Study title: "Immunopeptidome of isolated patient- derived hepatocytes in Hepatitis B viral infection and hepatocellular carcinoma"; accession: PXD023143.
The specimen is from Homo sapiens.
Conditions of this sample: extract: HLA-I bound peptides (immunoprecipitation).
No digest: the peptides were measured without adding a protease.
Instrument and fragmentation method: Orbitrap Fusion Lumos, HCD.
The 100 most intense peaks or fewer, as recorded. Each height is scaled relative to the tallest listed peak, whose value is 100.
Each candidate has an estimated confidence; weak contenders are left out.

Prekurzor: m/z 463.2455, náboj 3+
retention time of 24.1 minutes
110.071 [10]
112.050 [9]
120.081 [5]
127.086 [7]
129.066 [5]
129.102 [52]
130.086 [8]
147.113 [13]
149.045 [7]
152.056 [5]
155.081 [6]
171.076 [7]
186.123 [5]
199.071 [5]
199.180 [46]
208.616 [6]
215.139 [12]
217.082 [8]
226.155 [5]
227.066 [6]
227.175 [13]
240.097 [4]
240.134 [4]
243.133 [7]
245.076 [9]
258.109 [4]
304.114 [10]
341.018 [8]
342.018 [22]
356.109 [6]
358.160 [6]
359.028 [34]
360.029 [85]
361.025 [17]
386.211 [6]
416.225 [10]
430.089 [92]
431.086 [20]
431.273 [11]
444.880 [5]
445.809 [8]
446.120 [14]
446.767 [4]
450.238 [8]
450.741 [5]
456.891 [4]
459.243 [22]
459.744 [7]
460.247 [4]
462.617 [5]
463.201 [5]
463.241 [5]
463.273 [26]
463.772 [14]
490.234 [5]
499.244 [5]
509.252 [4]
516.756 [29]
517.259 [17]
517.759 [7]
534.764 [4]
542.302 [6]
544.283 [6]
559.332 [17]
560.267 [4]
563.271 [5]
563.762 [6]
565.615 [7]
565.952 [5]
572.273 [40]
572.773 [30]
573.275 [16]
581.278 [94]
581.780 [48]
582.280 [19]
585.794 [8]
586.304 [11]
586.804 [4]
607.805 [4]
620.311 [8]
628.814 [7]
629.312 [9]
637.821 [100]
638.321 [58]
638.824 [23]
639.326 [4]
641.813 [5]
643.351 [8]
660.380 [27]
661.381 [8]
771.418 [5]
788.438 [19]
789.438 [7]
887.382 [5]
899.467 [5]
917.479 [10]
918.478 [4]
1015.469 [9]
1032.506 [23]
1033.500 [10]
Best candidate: ILEDEQTQRQK
Estimated confidence: 0.99
Close rivals: none close
Matched intensity: 61%
Bonds covered: 9 of 10
Protein's organism: Homo sapiens
Precursor neutral mass: 1386.715 Da
Order taken from the database: R9-Q10
Labelled peaks:
637.821	y10^2
581.278	y9^2
638.321	y10^2+i
129.102	y1-H2O
581.780	y9^2+i
199.180	a2
572.273	y9-H2O^2
572.773	y9-H2O^2+i
516.756	y8^2
660.380	y5
638.824	y10^2+2i
1032.506	y8
459.243	y7^2
788.438	y6
582.280	y9^2+2i
517.259	y8^2+i
559.332	y4
573.275	y9-H2O^2+2i
147.113	y1
227.175	b2
215.139	internal LE-CO
431.273	y3
917.479	y7
1033.500	y8+i
245.076	internal ED
629.312	y10-NH3^2
661.381	y5+i
643.351	y5-NH3
217.082	internal ED-CO
130.086	y1-NH3
450.238	y7-H2O^2
628.814	y10-H2O^2
243.133	internal LE
459.744	y7^2+i
517.759	y8^2+2i
789.438	y6+i
542.302	y4-NH3
358.160	internal LED
227.066	internal ED-H2O
386.211	y6-NH3^2
899.467	y7-H2O
463.241	precursor^3
771.418	y6-NH3
450.741	y7-H2O^2+i
460.247	y7^2+2i
258.109	internal EQ
918.478	y7+i
240.097	internal EQ-H2O
639.326	y10^2+3i